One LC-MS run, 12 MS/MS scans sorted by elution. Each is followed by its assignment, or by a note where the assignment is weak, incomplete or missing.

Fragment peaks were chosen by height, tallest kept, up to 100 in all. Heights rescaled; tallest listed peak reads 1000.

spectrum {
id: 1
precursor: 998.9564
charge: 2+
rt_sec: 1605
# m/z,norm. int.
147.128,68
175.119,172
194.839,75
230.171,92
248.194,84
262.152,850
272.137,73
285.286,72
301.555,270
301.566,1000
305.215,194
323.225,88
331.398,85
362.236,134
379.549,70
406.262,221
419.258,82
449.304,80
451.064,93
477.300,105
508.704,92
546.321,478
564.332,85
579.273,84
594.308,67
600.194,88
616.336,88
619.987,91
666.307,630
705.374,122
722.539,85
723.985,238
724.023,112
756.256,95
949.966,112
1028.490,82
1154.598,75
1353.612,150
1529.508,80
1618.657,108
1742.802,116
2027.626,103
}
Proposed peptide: [+304.2071]-TAS[+79.9663]PSTSSIDSTTDSR
Estimated confidence: 85%
Close rivals: anything else (prob. 15%)
Protein's organism: Mus musculus
Precursor neutral mass: 1995.898 Da
Labelled peaks: y(1) 175.119; y(2) 262.152; intact tag 305.215; b(1) 406.262; a(2) 449.304; b(2) 477.300; b(3)-H3PO4 546.321; y(5) 579.273; y(6) 666.307; parent-H3PO4++ 949.966; y(13) 1353.612

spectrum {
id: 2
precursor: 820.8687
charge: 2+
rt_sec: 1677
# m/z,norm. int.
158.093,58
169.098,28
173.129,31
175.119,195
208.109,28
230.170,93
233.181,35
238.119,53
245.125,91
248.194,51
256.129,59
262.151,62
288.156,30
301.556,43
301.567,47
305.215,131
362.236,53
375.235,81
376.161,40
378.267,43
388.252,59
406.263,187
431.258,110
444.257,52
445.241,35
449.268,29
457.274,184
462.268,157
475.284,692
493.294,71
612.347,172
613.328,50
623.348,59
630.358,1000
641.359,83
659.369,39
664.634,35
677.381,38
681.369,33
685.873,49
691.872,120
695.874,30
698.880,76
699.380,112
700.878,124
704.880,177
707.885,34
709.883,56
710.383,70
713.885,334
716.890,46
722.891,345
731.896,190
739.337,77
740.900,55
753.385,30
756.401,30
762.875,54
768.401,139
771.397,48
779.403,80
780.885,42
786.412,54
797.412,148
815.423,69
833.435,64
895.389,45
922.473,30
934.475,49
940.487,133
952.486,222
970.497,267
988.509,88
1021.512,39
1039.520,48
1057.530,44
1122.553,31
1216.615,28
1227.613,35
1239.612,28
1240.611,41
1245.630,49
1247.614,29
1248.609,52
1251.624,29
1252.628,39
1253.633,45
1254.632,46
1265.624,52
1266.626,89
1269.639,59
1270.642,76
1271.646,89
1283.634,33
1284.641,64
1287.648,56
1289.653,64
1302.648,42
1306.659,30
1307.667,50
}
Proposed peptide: [+304.2071]-TS[+79.9663]PSSS[+79.9663]PASLSR
Estimated confidence: 90%
Close rivals: [+304.2071]-T[+79.9663]SPSSS[+79.9663]PASLSR (prob. 5%)
Protein's organism: Mus musculus
Precursor neutral mass: 1639.723 Da
Labelled peaks, taking the likeliest candidate: y(1)-NH3 158.093; y(1) 175.119; internal-PAS-H2O 238.119; y(2)-NH3 245.125; internal-PAS 256.129; y(2) 262.151; internal-SLS 288.156; intact tag 305.215; y(3) 375.235; a(1) 378.267; b(1) 406.263; y(4)-H2O 444.257; y(4)-NH3 445.241; y(4) 462.268; b(2)-H3PO4 475.284; y(6)-H2O 612.347; y(6)-NH3 613.328; y(6) 630.358; b(4)-H3PO4 659.369; y(7)-H3PO4 699.380; b(4)-H2O 739.337; y(8)-H3PO4 786.412; y(10)-H3PO4 970.497

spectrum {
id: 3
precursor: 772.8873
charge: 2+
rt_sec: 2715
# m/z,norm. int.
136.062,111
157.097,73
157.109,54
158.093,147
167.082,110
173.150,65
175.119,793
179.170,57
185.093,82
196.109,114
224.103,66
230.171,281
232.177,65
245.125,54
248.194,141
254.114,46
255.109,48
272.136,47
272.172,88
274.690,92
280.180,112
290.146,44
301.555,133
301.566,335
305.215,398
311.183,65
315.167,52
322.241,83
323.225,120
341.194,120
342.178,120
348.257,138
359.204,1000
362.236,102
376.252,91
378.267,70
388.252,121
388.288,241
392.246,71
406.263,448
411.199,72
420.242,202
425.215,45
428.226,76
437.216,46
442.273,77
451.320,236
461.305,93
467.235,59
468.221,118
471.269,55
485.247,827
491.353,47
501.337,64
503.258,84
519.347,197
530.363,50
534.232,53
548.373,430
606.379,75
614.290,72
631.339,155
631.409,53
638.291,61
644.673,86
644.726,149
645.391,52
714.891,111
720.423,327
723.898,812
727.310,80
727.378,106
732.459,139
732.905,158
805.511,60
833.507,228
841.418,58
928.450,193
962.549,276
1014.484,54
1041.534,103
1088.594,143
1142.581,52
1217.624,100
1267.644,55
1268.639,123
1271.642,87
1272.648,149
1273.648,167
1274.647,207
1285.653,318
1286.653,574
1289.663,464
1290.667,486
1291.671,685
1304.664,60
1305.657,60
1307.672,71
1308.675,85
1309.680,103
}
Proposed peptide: [+304.2071]-TISNLEGS[+79.9663]PSR
Estimated confidence: 99%
Protein's organism: Mus musculus
Precursor neutral mass: 1543.760 Da
Labelled peaks: y(1)-H2O 157.109; y(1)-NH3 158.093; y(1) 175.119; y(2)-NH3 245.125; intact tag 305.215; internal-ISN 315.167; y(3)-H2O 341.194; y(3)-NH3 342.178; y(3) 359.204; a(1) 378.267; b(1) 406.263; y(4)-H3PO4 428.226; y(5)-H3PO4 485.247; a(2) 491.353; b(2)-H2O 501.337; b(2) 519.347; b(3) 606.379; y(6)-H3PO4 614.290; b(4) 720.423; parent-H3PO4++ 723.898; y(7)-H3PO4 727.378; a(5) 805.511; b(5) 833.507; y(8)-H3PO4 841.418; y(9)-H3PO4 928.450; b(6) 962.549; y(10)-H3PO4 1041.534; b(8)-H3PO4 1088.594

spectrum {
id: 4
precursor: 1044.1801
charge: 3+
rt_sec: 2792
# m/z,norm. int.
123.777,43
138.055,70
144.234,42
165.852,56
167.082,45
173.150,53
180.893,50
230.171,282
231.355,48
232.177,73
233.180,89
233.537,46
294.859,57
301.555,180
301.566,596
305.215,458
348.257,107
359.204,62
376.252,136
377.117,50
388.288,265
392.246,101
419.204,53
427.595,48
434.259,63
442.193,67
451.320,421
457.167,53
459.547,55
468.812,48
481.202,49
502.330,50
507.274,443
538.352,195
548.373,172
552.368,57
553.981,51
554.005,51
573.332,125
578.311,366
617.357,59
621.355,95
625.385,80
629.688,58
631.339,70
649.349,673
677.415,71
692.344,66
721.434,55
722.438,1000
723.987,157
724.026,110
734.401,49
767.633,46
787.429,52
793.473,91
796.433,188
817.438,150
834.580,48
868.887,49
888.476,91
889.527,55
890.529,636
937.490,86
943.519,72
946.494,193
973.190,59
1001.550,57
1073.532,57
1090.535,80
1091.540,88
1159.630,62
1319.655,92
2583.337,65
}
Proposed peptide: [+304.2071]-SDAAPAASDS[+79.9663]K[+304.2071]PSS[+79.9663]AEPAPSSK[+304.2071]
Estimated confidence: 70%
Close rivals: [+304.2071]-SDAAPAASDS[+79.9663]K[+304.2071]PS[+79.9663]SAEPAPSSK[+304.2071] (prob. 20%); [+304.2071]-SDAAPAAS[+79.9663]DSK[+304.2071]PSS[+79.9663]AEPAPSSK[+304.2071] (prob. 5%)
Protein's organism: Mus musculus
Precursor neutral mass: 3129.518 Da
Labelled peaks, taking the likeliest candidate: intact tag 305.215; b(1) 392.246; internal-PAASD 442.193; y(1) 451.320; b(2) 507.274; y(2) 538.352; b(3) 578.311; a(4) 621.355; y(3) 625.385; b(4)-H2O 631.339; b(4) 649.349; y(4) 722.438; y(5) 793.473; b(11)-H3PO4++ 796.433; b(6) 817.438; b(7) 888.476; y(6) 890.529; y(7)-H2O 1001.550; b(9) 1090.535; b(9) isotope 1091.540; y(9)-H3PO4 1159.630

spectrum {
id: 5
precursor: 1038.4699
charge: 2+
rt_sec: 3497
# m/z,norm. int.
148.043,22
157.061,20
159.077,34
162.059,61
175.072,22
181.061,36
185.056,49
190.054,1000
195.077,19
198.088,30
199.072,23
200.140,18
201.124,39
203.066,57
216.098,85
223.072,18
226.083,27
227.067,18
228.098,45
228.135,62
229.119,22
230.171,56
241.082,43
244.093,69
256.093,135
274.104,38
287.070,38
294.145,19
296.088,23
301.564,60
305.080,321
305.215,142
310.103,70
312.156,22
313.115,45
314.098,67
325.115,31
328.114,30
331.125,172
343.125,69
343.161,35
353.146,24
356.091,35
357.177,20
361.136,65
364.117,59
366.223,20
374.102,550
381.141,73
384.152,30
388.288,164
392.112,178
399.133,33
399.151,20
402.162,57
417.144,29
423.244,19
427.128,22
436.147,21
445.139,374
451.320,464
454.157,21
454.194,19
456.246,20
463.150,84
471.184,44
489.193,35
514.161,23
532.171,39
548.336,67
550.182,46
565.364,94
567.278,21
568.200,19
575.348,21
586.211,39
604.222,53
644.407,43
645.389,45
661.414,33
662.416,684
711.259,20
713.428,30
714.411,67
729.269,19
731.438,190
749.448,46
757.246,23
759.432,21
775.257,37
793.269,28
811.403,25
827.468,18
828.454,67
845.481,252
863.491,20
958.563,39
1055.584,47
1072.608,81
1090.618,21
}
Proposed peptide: [+42.0106]-M[+15.9949]DSASQDINLNS[+79.9663]PNK[+304.2071]
Estimated confidence: 99%
Protein's organism: Mus musculus
Precursor neutral mass: 2074.925 Da
Labelled peaks: internal-SA 159.077; a(1) 162.059; internal-DS-CO 175.072; internal-DS-H2O 185.056; b(1) 190.054; internal-SQ-H2O 198.088; internal-IN-CO 200.140; internal-DI-CO 201.124; internal-DS 203.066; internal-SQ 216.098; internal-IN 228.135; internal-DI 229.119; b(2)-CH4SO 241.082; internal-QD 244.093; internal-DSA-H2O 256.093; internal-DSA 274.104; b(2)-H2O 287.070; b(2) 305.080; intact tag 305.215; internal-SQD-H2O 313.115; b(3)-CH4SO 328.114; internal-SQD 331.125; internal-DIN 343.161; internal-QDI 357.177; internal-DSAS 361.136; a(3) 364.117; b(3)-H2O 374.102; b(3) 392.112; b(4)-CH4SO 399.151; internal-ASQD 402.162; b(4)-H2O 445.139; y(1) 451.320; internal-DINL 456.246; b(4) 463.150; b(5)-H2O 532.171; y(2)-NH3 548.336; b(5) 550.182; y(2) 565.364; y(3)-H2O 644.407; y(3)-NH3 645.389; y(3) 662.416; b(7)-CH4SO 729.269; y(4)-H3PO4 731.438; b(7)-H2O 775.257; b(7) 793.269; y(4)-H2O 811.403; y(5)-H3PO4 845.481; y(6)-H3PO4 958.563; y(7)-H3PO4 1072.608

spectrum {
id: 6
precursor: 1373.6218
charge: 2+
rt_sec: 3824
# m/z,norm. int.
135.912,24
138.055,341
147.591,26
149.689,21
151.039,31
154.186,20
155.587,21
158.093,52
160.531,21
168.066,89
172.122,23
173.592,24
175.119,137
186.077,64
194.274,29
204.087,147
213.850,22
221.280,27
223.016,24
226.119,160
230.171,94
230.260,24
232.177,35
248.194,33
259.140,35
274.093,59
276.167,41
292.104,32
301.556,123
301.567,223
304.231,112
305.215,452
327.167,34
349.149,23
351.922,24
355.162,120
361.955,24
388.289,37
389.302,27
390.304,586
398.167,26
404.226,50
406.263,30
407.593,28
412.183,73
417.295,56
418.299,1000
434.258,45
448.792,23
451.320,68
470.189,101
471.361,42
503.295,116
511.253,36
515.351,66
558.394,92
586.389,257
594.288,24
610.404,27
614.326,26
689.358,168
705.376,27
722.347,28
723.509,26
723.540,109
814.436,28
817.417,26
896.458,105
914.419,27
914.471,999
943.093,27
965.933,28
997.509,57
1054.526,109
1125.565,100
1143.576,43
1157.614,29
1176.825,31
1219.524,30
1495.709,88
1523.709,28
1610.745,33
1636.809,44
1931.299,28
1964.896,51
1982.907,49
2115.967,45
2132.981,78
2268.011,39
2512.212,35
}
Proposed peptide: [+304.2071]-LPAPQEDT[+79.9663]ASEAGT[+79.9663]PQGEVQTR
Estimated confidence: 75%
Close rivals: [+304.2071]-LPAPQEDTAS[+79.9663]EAGT[+79.9663]PQGEVQTR (prob. 20%)
Protein's organism: Mus musculus
Precursor neutral mass: 2745.229 Da
Labelled peaks, taking the likeliest candidate: y(1)-NH3 158.093; y(1) 175.119; internal-PQ 226.119; y(2)-NH3 259.140; y(2) 276.167; intact tag 305.215; internal-PQE 355.162; a(1) 390.304; y(3) 404.226; internal-PQGE 412.183; b(1) 418.299; internal-PQED 470.189; y(4) 503.295; internal-PQGEV 511.253; b(2) 515.351; a(3) 558.394; b(3) 586.389; y(5)-H2O 614.326; y(6) 689.358; y(7) 817.417; y(8)-H2O 896.458; y(8) 914.471; y(9)-H3PO4 997.509; y(10)-H3PO4 1054.526; y(11)-H3PO4 1125.565; a(11) 1495.709; b(11) 1523.709

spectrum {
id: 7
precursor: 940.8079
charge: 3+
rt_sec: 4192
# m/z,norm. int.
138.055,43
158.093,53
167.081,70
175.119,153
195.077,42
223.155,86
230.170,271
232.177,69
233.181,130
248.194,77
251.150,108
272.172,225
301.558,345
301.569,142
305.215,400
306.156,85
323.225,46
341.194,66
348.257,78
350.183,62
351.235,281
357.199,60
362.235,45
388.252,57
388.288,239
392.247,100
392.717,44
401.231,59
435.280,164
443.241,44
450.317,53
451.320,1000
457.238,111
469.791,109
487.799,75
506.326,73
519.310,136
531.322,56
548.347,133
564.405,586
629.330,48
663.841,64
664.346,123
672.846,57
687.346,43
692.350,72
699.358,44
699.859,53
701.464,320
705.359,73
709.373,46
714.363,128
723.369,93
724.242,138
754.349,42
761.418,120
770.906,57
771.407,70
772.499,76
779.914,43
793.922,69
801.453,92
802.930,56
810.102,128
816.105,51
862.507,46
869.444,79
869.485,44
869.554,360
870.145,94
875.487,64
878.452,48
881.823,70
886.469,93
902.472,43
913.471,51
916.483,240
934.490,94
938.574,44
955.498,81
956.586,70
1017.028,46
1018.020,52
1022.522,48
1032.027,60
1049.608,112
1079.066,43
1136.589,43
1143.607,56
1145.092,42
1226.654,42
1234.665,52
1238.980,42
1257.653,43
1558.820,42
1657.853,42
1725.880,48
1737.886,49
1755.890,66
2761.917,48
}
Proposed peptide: [+304.2071]-SRPSS[+79.9663]DLNNSTLQS[+79.9663]PAHLK[+304.2071]
Estimated confidence: 75%
Close rivals: [+304.2071]-SRPS[+79.9663]SDLNNSTLQS[+79.9663]PAHLK[+304.2071] (prob. 20%)
Protein's organism: Mus musculus
Precursor neutral mass: 2819.402 Da
Labelled peaks, taking the likeliest candidate: intact tag 305.215; internal-PAH 306.156; internal-RPS 341.194; y(3)++ 351.235; b(1) 392.247; b(5)-H3PO4++ 401.231; y(5)++ 435.280; y(1) 451.320; y(6)-H3PO4++ 469.791; b(2)-NH3 531.322; b(2) 548.347; y(2) 564.405; b(9)-H3PO4++ 629.330; b(10)-H3PO4++ 672.846; y(3) 701.464; b(11)-H3PO4++ 723.369; y(4) 772.499; b(12)-H3PO4++ 779.914; b(5)-H3PO4 801.453; y(5) 869.554; b(6)-H3PO4 916.483; y(6)-H3PO4 938.574; b(8)-H3PO4 1143.607; b(9)-H3PO4 1257.653; b(12)-H3PO4 1558.820

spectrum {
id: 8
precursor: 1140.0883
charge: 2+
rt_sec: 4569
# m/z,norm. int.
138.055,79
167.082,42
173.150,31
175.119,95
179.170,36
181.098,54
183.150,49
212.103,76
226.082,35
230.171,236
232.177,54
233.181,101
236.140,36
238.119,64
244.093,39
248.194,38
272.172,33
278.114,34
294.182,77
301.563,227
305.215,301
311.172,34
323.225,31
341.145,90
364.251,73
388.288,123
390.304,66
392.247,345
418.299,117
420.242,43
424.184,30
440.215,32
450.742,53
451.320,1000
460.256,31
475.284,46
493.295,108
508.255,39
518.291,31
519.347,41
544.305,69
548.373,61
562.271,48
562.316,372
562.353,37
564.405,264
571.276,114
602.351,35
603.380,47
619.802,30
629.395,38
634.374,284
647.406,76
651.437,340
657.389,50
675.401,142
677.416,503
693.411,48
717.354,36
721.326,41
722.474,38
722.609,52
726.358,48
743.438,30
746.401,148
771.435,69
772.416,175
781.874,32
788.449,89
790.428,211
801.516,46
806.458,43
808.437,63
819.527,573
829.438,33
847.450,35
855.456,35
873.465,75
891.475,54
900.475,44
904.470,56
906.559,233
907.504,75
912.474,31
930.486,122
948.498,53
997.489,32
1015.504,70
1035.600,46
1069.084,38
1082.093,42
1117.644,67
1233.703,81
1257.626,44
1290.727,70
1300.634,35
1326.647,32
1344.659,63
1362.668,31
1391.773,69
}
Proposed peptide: [+304.2071]-STSIDT[+79.9663]GPTESPASLK[+304.2071]
Estimated confidence: 65%
Close rivals: [+304.2071]-STS[+79.9663]IDTGPTESPASLK[+304.2071] (prob. 35%)
Protein's organism: Mus musculus
Precursor neutral mass: 2278.162 Da
Labelled peaks, taking the likeliest candidate: intact tag 305.215; a(1) 364.251; b(1) 392.247; y(1) 451.320; b(2)-H2O 475.284; b(2) 493.295; b(3)-H2O 562.316; y(2) 564.405; y(3) 651.437; b(4)-H2O 675.401; b(4) 693.411; y(4) 722.474; b(5)-H2O 790.428; y(5)-H2O 801.516; b(5) 808.437; y(5) 819.527; b(6)-H3PO4 891.475; y(6) 906.559; b(7)-H3PO4 948.498; y(7) 1035.600; y(9) 1233.703; y(10) 1290.727; b(11)-H3PO4 1362.668

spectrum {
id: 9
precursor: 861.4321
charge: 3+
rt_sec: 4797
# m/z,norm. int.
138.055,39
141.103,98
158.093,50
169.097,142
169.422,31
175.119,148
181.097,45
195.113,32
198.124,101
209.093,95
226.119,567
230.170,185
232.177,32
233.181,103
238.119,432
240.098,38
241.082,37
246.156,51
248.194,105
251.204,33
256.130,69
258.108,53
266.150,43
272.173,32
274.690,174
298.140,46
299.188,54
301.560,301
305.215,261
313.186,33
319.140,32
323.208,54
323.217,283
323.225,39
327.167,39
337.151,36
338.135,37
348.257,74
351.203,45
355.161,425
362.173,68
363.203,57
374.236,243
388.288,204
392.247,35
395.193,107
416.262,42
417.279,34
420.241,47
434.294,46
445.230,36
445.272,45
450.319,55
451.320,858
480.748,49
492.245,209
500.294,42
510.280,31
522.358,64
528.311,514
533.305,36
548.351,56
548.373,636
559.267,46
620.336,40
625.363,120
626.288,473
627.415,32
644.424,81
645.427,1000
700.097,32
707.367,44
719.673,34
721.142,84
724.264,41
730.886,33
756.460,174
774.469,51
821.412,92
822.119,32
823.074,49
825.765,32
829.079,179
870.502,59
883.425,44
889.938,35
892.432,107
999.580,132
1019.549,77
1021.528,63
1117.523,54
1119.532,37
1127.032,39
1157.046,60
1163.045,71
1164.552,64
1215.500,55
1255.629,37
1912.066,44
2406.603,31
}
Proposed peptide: [+304.2071]-S[+79.9663]AT[+79.9663]PPPAEPASLPQEPPK[+304.2071]
Estimated confidence: 90%
Protein's organism: Mus musculus
Precursor neutral mass: 2581.274 Da
Labelled peaks: internal-PAS-H2O 238.119; internal-PAS 256.130; internal-PPA 266.150; y(2)++ 274.690; internal-PAE 298.140; intact tag 305.215; y(3)++ 323.217; internal-PQE-H2O 337.151; internal-PQE 355.161; internal-PPPA 363.203; internal-PPAE 395.193; y(1)-NH3 434.294; b(2)-H3PO4 445.272; y(1) 451.320; internal-PPPAE 492.245; y(6)++ 500.294; y(2) 548.373; b(3)-H3PO4 626.288; y(3)-H2O 627.415; y(3) 645.427; b(3) 724.264; y(4)-H2O 756.460; y(4) 774.469; y(6) 999.580; b(8)-H3PO4 1117.523; b(8) 1215.500

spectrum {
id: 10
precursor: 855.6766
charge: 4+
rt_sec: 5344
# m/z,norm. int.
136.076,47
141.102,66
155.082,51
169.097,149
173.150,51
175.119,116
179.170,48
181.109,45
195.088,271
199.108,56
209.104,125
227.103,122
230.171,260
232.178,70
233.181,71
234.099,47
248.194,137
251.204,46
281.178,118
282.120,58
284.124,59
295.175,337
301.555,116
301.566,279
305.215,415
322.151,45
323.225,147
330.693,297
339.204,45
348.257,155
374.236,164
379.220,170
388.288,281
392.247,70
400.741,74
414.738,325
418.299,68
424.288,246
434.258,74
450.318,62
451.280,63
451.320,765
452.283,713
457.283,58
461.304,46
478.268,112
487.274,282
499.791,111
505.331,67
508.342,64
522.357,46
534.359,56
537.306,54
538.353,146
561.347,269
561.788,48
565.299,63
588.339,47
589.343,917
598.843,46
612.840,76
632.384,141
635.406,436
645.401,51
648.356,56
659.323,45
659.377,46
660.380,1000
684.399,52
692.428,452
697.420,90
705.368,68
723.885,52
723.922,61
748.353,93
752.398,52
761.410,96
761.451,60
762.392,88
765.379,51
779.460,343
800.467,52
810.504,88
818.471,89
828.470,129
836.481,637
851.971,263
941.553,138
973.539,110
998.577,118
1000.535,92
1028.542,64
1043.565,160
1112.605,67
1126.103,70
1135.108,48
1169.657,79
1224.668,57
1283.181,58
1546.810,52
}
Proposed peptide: [+304.2071]-FHAPALGPEPAART[+79.9663]PEGS[+79.9663]PVHGSGPSK[+304.2071]
Estimated confidence: 99%
Protein's organism: Mus musculus
Precursor neutral mass: 3418.677 Da
Labelled peaks: internal-AP-CO 141.102; internal-GP 155.082; internal-AP 169.097; internal-HA-CO 181.109; internal-HG 195.088; internal-PE-CO 199.108; internal-HA 209.104; internal-PE 227.103; internal-HGS 282.120; internal-GPE 284.124; b(2)++ 295.175; intact tag 305.215; b(3)++ 330.693; internal-PALG 339.204; b(4)++ 379.220; b(5)++ 414.738; a(1) 424.288; y(1) 451.320; b(1) 452.283; y(7)-H2O++ 478.268; y(7)++ 487.274; b(7)++ 499.791; y(2) 538.353; a(2) 561.347; internal-PALGPE 565.299; b(2) 589.343; b(9)++ 612.840; a(3) 632.384; y(3) 635.406; y(11)-H3PO4++ 648.356; b(3) 660.380; y(4) 692.428; y(13)-H3PO4++ 761.410; y(5)-H2O 761.451; y(5) 779.460; y(6)-H2O 818.471; b(5) 828.470; y(6) 836.481; b(14)-H3PO4++ 851.971; b(6) 941.553; y(7) 973.539; b(7) 998.577; y(9) 1169.657; b(9) 1224.668

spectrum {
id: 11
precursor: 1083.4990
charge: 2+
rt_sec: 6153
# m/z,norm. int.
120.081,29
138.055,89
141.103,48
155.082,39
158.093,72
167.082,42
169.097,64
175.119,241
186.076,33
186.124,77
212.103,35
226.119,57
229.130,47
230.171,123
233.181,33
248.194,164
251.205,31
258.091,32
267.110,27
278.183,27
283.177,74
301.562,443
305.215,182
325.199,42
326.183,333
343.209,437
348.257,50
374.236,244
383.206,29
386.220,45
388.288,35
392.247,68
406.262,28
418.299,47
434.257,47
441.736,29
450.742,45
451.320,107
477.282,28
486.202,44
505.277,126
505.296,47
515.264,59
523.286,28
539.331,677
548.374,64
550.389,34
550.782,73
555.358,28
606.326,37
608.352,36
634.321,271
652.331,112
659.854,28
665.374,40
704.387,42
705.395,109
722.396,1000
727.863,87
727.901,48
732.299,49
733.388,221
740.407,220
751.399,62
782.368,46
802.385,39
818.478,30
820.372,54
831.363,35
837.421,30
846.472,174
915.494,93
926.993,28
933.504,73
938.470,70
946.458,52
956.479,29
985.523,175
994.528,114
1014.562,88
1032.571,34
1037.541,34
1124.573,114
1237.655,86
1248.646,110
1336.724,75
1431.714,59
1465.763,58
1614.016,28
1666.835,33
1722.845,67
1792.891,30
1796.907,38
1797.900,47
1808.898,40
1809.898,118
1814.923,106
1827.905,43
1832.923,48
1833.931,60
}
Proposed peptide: [+304.2071]-S[+79.9663]MEVLSVTDGGS[+79.9663]PVPAR
Estimated confidence: 99%
Protein's organism: Mus musculus
Precursor neutral mass: 2164.983 Da
Labelled peaks: internal-PA-CO 141.103; y(1)-NH3 158.093; internal-PA 169.097; y(1) 175.119; y(2)-NH3 229.130; intact tag 305.215; y(3)-H2O 325.199; y(3)-NH3 326.183; y(3) 343.209; b(2)-H3PO4 505.277; y(5) 539.331; y(6)-H3PO4 608.352; b(3)-H3PO4 634.321; y(7)-H3PO4 665.374; y(8)-H3PO4 722.396; b(3) 732.299; b(4)-H3PO4 733.388; y(15)++ 782.368; y(8) 820.372; b(4) 831.363; y(9)-H3PO4 837.421; b(5)-H3PO4 846.472; b(6)-H3PO4 933.504; y(10)-H3PO4 938.470; b(7)-H3PO4 1032.571; y(11)-H3PO4 1037.541; y(12)-H3PO4 1124.573; y(13)-H3PO4 1237.655; b(9)-H3PO4 1248.646; y(14)-H3PO4 1336.724; y(15)-H3PO4 1465.763

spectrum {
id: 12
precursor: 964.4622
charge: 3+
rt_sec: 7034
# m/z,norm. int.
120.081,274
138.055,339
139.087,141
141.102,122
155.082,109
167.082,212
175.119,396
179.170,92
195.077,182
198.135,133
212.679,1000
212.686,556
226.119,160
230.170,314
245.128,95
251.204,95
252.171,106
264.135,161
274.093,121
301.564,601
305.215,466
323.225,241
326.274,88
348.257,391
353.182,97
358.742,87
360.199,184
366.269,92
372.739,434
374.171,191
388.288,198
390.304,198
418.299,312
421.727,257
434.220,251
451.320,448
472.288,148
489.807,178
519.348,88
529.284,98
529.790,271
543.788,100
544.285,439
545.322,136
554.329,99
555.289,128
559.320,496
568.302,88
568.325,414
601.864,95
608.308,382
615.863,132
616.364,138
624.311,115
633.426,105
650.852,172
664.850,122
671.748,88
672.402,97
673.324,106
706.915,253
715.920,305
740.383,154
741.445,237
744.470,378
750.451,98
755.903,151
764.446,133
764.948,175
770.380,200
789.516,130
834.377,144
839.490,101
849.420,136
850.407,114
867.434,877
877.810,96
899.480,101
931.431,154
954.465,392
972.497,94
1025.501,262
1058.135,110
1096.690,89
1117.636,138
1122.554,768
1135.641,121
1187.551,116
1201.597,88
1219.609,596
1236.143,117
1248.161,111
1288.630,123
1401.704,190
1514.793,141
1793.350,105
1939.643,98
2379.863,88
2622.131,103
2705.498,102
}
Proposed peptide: [+304.2071]-LTRS[+79.9663]PFEIISPPAS[+79.9663]PPEM[+15.9949]TGQR
Estimated confidence: 95%
Protein's organism: Mus musculus
Precursor neutral mass: 2890.365 Da
Labelled peaks: immonium F 120.081; y(1) 175.119; intact tag 305.215; internal-SPPA 353.182; y(3) 360.199; b(4)-H3PO4++ 372.739; internal-PFE 374.171; a(1) 390.304; b(1) 418.299; b(4)++ 421.727; b(2) 519.348; b(6)++ 543.788; y(5)-CH4SO 544.285; b(7)-H3PO4++ 559.320; b(7)++ 608.308; b(8)-H3PO4++ 615.863; b(8)-H3PO4++ isotope 616.364; b(8)++ 664.850; b(9)-H3PO4++ 672.402; y(6)-CH4SO 673.324; b(10)-H3PO4++ 715.920; b(4)-H3PO4 744.470; b(10)-H2O++ 755.903; b(11)-H3PO4++ 764.446; b(11)-H3PO4++ isotope 764.948; y(7)-CH4SO 770.380; y(7) 834.377; y(8)-CH4SO 867.434; y(8) 931.431; b(7)-H3PO4 1117.636

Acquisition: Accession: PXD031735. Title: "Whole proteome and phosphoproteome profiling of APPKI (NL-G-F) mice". Sample species: Mus musculus. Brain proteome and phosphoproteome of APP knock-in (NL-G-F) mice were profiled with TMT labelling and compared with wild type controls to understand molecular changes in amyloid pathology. Protease: trypsin. Fragmentation: HCD; instrument: Q Exactive HF.